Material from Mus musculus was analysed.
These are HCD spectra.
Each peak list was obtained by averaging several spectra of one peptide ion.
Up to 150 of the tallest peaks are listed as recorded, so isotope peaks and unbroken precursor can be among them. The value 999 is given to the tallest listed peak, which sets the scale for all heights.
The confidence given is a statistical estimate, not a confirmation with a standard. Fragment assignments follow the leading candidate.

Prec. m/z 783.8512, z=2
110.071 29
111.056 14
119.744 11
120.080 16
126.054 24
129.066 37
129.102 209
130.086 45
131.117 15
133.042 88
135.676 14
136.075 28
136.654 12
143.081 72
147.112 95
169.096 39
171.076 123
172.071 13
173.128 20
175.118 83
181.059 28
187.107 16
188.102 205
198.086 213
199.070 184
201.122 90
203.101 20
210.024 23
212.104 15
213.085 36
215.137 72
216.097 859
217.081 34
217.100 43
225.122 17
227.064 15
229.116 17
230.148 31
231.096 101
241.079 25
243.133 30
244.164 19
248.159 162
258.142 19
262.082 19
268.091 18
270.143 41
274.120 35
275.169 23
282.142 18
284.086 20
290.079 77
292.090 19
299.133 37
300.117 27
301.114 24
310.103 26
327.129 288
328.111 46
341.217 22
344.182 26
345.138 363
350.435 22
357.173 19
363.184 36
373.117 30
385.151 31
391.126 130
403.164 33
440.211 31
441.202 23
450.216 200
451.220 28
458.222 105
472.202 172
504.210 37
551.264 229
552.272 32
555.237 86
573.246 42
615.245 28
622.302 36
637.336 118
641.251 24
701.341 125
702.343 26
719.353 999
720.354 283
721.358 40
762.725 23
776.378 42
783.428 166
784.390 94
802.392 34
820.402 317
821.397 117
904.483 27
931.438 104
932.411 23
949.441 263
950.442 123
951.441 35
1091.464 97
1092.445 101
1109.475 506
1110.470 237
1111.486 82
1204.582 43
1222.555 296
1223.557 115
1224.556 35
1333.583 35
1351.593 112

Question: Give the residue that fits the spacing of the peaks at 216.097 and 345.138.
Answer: The separation is 129.041, consistent with glutamate (E) at residue mass 129.043.

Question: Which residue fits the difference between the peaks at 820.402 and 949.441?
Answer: Observed 129.039, residue mass 129.043, matched to glutamate (E).

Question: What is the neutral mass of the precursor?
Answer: Mass (neutral) 1565.688 Da, computed as (m/z − 1.00728) × 2.

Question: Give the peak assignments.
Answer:
mz,ion
147.112,y1 +K
248.159,y2 +T
363.184,y3 +D
450.216,y4 +S
551.264,y5 +T
622.302,y6 +A
719.353,y7 +P
820.402,y8 +T
949.441,y9 +E
1109.475,y10 +C[+57.0215]
555.237,y10^2
1222.555,y11 +L
1351.593,y12 +E
216.097,b2 +NT
345.138,b3 +E
458.222,b4 +L
129.102,y1-H2O
130.086,y1-NH3
230.148,y2-H2O
701.341,y7-H2O
802.392,y8-H2O
931.438,y9-H2O
932.411,y9-NH3
1091.464,y10-H2O
1092.445,y10-NH3
1333.583,y12-H2O
198.086,b2-H2O
199.070,b2-NH3
327.129,b3-H2O
328.111,b3-NH3
440.211,b4-H2O
188.102,a2
169.096,int PA
203.101,int TE-CO
213.085,int TE-H2O
215.137,int EL-CO
217.081,int DT
225.122,int EL-H2O
231.096,int TE
243.133,int EL
262.082,int C[+57.0215]E-CO
270.143,int TPA
274.120,int LC[+57.0215]
290.079,int C[+57.0215]E
344.182,int TEL
357.173,int PATS
373.117,int C[+57.0215]ET-H2O
385.151,int ELC[+57.0215]-H2O
391.126,int C[+57.0215]ET
403.164,int ELC[+57.0215]
472.202,int PATSD
504.210,int TELC[+57.0215]
573.246,int PATSDT
133.042,immonium C(cam)
217.100,b2 isotope
451.220,y4 isotope
552.272,y5 isotope
702.343,y7-H2O isotope
720.354,y7 isotope
721.358,y7 2nd isotope
821.397,y8 isotope
950.442,y9 isotope
951.441,y9 2nd isotope
1110.470,y10 isotope
1111.486,y10 2nd isotope
1223.557,y11 isotope
1224.556,y11 2nd isotope

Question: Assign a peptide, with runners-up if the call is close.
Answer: NTELC[+57.0215]ETPATSDTK (99%)

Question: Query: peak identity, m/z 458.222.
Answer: m/z 458.222: b4, the first 4 residues (NTEL), charge 1+.

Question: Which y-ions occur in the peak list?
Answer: y1, y2, y3, y4, y5, y6, y7, y8, y9, y10, y11 and y12.

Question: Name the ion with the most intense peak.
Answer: At m/z 719.353: y7, corresponding to the last 7 residues (PATSDTK), charge 1+.

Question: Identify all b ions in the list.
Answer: b2, b3 and b4.